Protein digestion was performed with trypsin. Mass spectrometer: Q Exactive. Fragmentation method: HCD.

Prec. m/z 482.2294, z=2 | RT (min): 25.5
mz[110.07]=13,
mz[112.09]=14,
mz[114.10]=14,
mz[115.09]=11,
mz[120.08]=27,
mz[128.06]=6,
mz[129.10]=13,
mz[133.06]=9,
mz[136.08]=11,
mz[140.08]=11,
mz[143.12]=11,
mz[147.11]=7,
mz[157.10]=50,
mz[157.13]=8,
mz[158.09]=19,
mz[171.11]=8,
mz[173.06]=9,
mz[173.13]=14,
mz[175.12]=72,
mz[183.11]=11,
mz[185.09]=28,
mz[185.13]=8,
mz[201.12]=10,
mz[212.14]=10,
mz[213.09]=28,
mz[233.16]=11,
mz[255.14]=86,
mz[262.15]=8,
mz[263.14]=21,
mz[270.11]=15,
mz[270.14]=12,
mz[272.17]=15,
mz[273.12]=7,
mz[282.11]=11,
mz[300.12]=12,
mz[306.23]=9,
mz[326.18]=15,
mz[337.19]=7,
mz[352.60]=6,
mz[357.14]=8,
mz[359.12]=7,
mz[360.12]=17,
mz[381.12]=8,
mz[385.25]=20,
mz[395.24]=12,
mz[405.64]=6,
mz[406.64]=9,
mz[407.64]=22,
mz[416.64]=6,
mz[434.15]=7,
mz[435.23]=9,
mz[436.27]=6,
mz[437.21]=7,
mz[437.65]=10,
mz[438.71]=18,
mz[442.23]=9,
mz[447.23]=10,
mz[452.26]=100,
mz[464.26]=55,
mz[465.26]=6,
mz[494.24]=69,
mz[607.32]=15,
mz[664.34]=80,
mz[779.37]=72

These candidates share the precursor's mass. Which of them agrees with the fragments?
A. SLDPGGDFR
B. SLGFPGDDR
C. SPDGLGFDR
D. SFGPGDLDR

Candidate C: SPDGLGFDR. Matched b and y fragment ions: 5 for A, 3 for B, 10 for C and 2 for D.

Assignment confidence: 0.99
Assigned peaks: [(664.34, "y6"), (779.37, "y7"), (175.12, "y1"), (494.24, "y4"), (157.10, "a2"), (185.09, "b2"), (120.08, "Imm-F"), (158.09, "y1-17"), (438.71, "y8^2"), (270.11, "internal PDG"), (607.32, "y5"), (112.09, "Imm-R-17"), (300.12, "b3"), (282.11, "b3-18"), (357.14, "b4"), (273.12, "y2-17"), (437.21, "y3")]